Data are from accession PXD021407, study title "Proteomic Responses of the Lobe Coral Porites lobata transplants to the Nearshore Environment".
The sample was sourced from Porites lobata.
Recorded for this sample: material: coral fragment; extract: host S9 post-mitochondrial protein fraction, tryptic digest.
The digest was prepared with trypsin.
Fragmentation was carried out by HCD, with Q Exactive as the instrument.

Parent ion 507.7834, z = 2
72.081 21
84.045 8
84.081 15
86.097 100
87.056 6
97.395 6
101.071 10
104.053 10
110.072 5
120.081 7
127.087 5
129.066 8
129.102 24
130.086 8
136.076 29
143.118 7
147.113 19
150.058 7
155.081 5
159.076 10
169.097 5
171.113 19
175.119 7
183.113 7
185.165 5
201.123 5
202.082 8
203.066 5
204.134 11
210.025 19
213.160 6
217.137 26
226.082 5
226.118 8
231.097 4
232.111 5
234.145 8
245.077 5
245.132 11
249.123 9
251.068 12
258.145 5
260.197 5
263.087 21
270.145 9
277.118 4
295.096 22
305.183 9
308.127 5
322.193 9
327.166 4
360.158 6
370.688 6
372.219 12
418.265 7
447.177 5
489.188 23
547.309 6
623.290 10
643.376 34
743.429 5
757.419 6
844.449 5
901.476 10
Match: LGSNPQLTGK (0.99)
Mods: none | Theoretical neutral mass: 1013.5506 Da | Bond coverage: 8 of 9 | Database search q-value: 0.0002 | Protein's organism: Porites lobata | Neutral mass: 1013.552 Da | Order not fixed by the main ion series: P5-Q6
Annotation: 84.045 is immonium Q-NH3, 84.081 is immonium K-NH3, 86.097 is immonium L/I, 87.056 is immonium N, 101.071 is immonium Q, 129.102 is y1-H2O, 130.086 is y1-NH3, 143.118 is a2, 147.113 is y1, 171.113 is b2, 204.134 is y2, 258.145 is b3, 305.183 is y3, 322.193 is y6^2, 418.265 is y4, 643.376 is y6, 757.419 is y7, 844.449 is y8, 901.476 is y9